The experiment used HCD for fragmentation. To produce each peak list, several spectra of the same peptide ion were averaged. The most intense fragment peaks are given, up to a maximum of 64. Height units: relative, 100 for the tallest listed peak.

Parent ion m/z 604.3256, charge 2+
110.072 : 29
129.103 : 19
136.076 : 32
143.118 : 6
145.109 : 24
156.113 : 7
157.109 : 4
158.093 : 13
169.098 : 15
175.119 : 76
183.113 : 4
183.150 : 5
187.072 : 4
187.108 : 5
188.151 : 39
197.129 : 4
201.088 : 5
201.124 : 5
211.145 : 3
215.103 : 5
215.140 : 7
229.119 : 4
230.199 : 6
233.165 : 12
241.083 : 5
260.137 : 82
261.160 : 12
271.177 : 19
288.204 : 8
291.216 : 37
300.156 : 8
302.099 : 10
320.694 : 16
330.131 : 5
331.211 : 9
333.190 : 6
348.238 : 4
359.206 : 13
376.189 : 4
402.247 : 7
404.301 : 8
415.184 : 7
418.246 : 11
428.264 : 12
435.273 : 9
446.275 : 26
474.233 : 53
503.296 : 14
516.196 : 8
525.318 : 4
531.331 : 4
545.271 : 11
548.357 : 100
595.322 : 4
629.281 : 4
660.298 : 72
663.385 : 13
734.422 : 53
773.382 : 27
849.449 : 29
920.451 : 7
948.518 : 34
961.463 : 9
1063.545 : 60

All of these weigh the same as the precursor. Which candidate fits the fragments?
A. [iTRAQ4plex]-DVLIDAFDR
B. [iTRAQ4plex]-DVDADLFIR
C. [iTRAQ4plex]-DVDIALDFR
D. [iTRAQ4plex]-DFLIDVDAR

It's B: [iTRAQ4plex]-DVDADLFIR.

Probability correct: 0.99
Explained peaks: y1 (175.119) | y2 (288.204) | y3 (435.273) | y4 (548.357) | y5 (663.385) | y6 (734.422) | y7 (849.449) | y8 (948.518) | b1 (260.137) | b2 (359.206) | b3 (474.233) | b4 (545.271) | b5 (660.298) | b6 (773.382) | b7 (920.451) | y1-18 (157.109) | y1-17 (158.093) | y2-17 (271.177) | y3-17 (418.246) | y4-17 (531.331) | a2 (331.211) | parent-18(2+) (595.322) | internal DA (187.072) | internal VD-28 (187.108) | internal DL-28 (201.124) | internal VD (215.103) | internal DL (229.119) | internal LF-28 (233.165) | internal LF (261.160) | internal ADL (300.156) | internal DAD (302.099) | internal DLF (376.189) | internal DADL (415.184) | whole tag (145.109)